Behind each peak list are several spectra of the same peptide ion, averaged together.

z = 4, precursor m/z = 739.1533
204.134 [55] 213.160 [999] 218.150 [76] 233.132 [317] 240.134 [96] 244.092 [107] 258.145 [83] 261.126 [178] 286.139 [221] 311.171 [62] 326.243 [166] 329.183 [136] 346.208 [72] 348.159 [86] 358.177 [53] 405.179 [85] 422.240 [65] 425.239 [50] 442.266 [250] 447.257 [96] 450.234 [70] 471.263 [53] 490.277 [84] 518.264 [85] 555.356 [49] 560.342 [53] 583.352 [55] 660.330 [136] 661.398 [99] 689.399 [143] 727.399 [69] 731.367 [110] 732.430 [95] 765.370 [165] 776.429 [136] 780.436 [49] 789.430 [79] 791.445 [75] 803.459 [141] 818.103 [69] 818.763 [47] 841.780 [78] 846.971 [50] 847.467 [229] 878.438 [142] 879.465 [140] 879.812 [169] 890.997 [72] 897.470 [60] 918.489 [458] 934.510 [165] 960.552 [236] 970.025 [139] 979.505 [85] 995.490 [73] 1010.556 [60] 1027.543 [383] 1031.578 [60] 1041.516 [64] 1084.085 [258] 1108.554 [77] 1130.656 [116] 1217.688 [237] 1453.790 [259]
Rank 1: LVLADGLIDASAQKPEM[Carbamidomethyl]IIDAATLTGAAK, 45%; or LVLADGLID[Carbamidomethyl]ASAQKPEMIIDAATLTGAAK, 15%; or LVLAD[Carbamidomethyl]GLIDASAQKPEMIIDAATLTGAAK, 10%; or LVLADGLIDASAQK[Carbamidomethyl]PEMIIDAATLTGAAK, 10%; or something unlisted, 20%
Positional isomers that this scan does not fully resolve.
Matched peaks for the leading candidate: b_2 at 213.160, y_2 at 218.150, internal ADG at 244.092, internal DGL at 286.139, b_3 at 326.243, y_4-17 at 329.183, y_4 at 346.208, internal ASAQ at 358.177, y_5 at 447.257, y_6 at 560.342, b_14-18^2 at 689.399, y_8 at 732.430, y_9 at 803.459, y_10 at 918.489, y_18-18^2 at 934.510, y_11 at 1031.578

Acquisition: Biological source: Escherichia coli. Fragmentation was done with HCD.